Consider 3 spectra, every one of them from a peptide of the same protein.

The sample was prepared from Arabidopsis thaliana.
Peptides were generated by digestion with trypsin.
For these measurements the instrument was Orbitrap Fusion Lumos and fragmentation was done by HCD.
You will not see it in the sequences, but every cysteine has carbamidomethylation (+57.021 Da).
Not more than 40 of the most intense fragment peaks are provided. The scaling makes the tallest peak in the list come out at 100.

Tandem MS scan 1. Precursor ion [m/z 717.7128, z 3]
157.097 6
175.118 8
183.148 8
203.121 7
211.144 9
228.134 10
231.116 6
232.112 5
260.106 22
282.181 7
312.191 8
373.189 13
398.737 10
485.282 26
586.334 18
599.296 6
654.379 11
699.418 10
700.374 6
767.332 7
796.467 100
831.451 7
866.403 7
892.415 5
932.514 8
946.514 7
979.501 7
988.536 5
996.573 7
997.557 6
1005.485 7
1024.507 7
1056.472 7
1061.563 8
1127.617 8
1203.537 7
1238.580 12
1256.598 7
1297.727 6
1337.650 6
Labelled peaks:
157.097	int(VG)
175.118	y1
183.148	int(PL-CO)
211.144	int(PL)
232.112	a2
260.106	b2
312.191	int(PLT)
373.189	b3
398.737	y8++
485.282	y5
586.334	y6
699.418	y7
796.467	y8
946.514	y19++
996.573	y10
1024.507	b10
1127.617	y11
1238.580	b12-H2O
1256.598	b12
1297.727	y13
1337.650	b13-H2O
Match: VCLVGMGHGIMTVPLTPAAAR [0.99]

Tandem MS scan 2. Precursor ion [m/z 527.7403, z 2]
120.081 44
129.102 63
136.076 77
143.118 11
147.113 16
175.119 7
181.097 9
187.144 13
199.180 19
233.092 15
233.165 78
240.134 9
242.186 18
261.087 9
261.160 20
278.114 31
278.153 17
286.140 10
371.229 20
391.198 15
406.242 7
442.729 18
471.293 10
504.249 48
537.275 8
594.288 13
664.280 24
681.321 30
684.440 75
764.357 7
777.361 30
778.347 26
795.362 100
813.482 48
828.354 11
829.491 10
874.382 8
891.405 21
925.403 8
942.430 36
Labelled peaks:
129.102	y1-H2O
136.076	Y immonium
147.113	y1
261.087	b2-NH3
278.114	b2
278.153	y2
391.198	b3
504.249	y4
664.280	y5
777.361	y6
874.382	y7-NH3
891.405	y7
Match: YNLCPEMK [0.99]
Another precursor seems to contribute: LFNSGNFEK/2 at m/z 528.26, with b2 261.160, y5 594.288, y6 681.321, y7 795.362, y8 942.430

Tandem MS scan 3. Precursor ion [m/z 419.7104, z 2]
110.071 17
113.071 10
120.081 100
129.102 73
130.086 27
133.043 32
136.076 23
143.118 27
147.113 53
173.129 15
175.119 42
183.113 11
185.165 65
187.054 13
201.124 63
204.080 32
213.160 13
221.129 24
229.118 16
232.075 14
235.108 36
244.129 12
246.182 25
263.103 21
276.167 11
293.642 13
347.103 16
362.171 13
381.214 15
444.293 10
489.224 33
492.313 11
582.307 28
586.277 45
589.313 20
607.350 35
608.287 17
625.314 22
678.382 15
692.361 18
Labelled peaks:
120.081	F immonium
129.102	y1-H2O
130.086	y1-NH3
133.043	a1
147.113	y1
204.080	a2
232.075	b2
246.182	y2
347.103	b3
362.171	int(DFV)
607.350	y5
678.382	y6
Match: CADFVVK [0.99]

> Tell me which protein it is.
Sorbitol dehydrogenase (SDH, Q9FJ95).

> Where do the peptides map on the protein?
CADFVVK (66-72), YNLCPEMK (120-127), VCLVGMGHGIMTVPLTPAAAR (281-301).

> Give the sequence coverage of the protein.
They account for 36 of the protein's 364 residues (10%).